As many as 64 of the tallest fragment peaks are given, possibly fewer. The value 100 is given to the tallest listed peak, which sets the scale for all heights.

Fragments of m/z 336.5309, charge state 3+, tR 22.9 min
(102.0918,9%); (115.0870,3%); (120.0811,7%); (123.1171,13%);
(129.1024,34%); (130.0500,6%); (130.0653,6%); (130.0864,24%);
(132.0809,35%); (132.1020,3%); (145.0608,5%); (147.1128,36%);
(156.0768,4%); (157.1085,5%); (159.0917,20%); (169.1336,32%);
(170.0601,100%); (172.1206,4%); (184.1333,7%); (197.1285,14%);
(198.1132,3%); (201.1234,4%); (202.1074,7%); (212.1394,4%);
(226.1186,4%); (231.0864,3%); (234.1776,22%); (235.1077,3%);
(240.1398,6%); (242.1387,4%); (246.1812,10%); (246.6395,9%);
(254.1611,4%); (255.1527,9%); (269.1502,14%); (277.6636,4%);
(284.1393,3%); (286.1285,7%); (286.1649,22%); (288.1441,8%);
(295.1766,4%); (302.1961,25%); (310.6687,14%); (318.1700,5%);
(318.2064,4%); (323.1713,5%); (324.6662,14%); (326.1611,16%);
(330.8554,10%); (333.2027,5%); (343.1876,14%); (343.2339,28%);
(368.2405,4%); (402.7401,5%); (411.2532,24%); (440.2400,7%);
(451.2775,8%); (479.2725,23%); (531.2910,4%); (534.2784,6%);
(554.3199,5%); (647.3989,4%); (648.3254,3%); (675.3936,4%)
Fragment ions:
147.11: y1 +K
246.18: y2 +V
343.23: y3 +P
172.12: y3 2+
333.20: y6 2+ +PPQ
411.25: y7 2+ +R
343.19: b2 +WR
440.24: b3 +P
269.15: b4 2+ +P
129.10: y1-H2O
130.09: y1-NH3
402.74: y7-NH3 2+
326.16: b2-NH3
648.33: b5-NH3
324.67: b5-NH3 2+
330.86: parent-NH3 3+
323.17: internal-PPQ
479.27: internal-RPPQ
159.09: W immonium
Putative peptide: WRPPQPVK (99%)
Mass error: -0.4 ppm
Explained intensity: 39%
Backbone bonds with an ion: 7 of 7
Source protein: Carbonic anhydrase 3 (Ca3, P16015)
Residues: 244-251
Precursor neutral mass: 1006.571 Da
Order taken from the database: none

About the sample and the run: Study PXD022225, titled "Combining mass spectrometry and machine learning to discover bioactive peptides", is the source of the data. The biological material was derived from Mus musculus. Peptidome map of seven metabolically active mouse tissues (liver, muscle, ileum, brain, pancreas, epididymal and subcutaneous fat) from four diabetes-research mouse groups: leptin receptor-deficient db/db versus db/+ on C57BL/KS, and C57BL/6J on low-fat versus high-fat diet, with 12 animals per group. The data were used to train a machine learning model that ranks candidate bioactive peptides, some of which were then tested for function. Digestion enzyme: none used. The method of fragmentation was HCD.